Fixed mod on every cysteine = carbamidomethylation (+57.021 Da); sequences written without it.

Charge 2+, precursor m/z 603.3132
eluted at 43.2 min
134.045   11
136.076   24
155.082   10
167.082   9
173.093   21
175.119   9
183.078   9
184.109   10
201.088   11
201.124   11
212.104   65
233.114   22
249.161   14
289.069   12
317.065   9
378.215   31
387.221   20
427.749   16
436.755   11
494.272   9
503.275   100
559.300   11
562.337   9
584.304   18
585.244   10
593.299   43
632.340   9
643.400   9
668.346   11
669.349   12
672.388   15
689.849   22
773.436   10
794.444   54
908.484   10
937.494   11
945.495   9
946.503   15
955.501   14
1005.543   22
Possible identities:
1. EAPNPIHLTVD (very strong, 99%)
Elemental formula: C53H84N14O18
Precursor mass error: +2.5 ppm
Matched intensity: 57%
Bonds covered: 6 of 10
Protein's organism: Homo sapiens
Precursor neutral mass: 1204.612 Da
Order not fixed by the main ion series: E1-A2, P5-I6, H7-T9
Labelled peaks:
134.045 y1
173.093 a2
183.078 b2-H2O
184.109 int PN-CO
201.088 b2
201.124 int TV
212.104 int PN
233.114 y2
494.272 y9-H2O^2
503.275 y9^2
559.300 int PNPIH
562.337 int PIHLT
584.304 y5
672.388 int PNPIHL
794.444 y7
908.484 y8
955.501 b9-H2O
1005.543 y9

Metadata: This sample is of Homo sapiens origin. The technique used to fragment the peptides was HCD.